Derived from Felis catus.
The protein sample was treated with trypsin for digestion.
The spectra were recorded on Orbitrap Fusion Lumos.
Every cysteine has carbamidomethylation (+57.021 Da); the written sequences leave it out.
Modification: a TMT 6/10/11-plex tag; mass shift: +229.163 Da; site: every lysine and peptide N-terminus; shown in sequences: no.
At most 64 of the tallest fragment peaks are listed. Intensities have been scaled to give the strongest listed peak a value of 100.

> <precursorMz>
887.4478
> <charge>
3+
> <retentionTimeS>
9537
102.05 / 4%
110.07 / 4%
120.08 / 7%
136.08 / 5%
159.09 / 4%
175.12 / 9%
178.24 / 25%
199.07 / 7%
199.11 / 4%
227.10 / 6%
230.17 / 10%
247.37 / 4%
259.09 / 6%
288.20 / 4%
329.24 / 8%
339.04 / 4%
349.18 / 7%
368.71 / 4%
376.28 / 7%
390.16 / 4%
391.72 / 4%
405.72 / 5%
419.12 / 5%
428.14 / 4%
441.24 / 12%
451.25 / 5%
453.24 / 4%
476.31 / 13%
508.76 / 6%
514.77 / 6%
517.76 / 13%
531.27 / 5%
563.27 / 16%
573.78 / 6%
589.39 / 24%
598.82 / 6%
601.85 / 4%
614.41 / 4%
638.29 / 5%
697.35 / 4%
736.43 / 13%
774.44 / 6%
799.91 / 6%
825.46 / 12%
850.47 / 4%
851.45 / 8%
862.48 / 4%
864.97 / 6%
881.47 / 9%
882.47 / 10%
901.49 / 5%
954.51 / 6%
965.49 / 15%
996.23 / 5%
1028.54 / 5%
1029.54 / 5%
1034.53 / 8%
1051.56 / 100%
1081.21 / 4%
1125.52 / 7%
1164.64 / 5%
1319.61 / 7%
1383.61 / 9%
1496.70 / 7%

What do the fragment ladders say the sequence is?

Precursor record: m/z 887.4478 | charge 3+ | neutral mass 2659.322 Da.

y series, C-terminal end first, starting from the mass of water plus a proton (19.018):
y1 175.12: +156.10 = R
y2 288.20: +113.08 = L/I
y(n) 825.46: +537.26 = residues not identified by this step
y(n) 954.51: +129.05 = E
y(n) 1051.56: +97.05 = P
y(n) 1164.64: +113.08 = L/I
Last y -> MH+ (whole peptide): 1495.69 = residues not identified by this step

The b ladder begins at 1.007 (a proton) and is read from the N-terminus:
b1 329.24: +328.23 = V with the terminal +229.16
b2 476.31: +147.07 = F
b3 589.39: +113.08 = L/I
b4 736.43: +147.04 = M(+15.99)
b5 851.45: +115.02 = D
b6 965.49: +114.04 = N
b7 1125.52: +160.03 = C(+57.02)
b9 1383.61: +258.09 = tentatively E + E
b10 1496.70: +113.09 = L/I

Together the steps give VFLM(+15.99)DNC[gap 258.09]LLPE[gap 537.26]LR, with each open stretch written as its mass. L = Leu or Ile.

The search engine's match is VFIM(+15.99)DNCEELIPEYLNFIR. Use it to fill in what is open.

- EE: calculated 258.085, observed 258.09
- YLNF: calculated 537.259, observed 537.26
The whole peptide comes to 2659.323 Da, against 2659.322 measured.

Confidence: 0.99
Annotation: {"imm. E": 102.05, "imm. F": 120.08, "imm. Y": 136.08, "y1": 175.12, "internal PE-CO": 199.11, "internal PE": 227.10, "cleaved tag": 230.17, "internal EE": 259.09, "y2": 288.20, "b1": 329.24, "internal PEY": 390.16, "internal CEE": 419.12, "b2": 476.31, "b3": 589.39, "b4": 736.43, "y6": 825.46, "b5": 851.45, "b6-CH4SO": 901.49, "y7": 954.51, "b6": 965.49, "y8-NH3": 1034.53, "y8": 1051.56, "b7": 1125.52, "y9": 1164.64, "b9-CH4SO": 1319.61, "b9": 1383.61, "b10": 1496.70}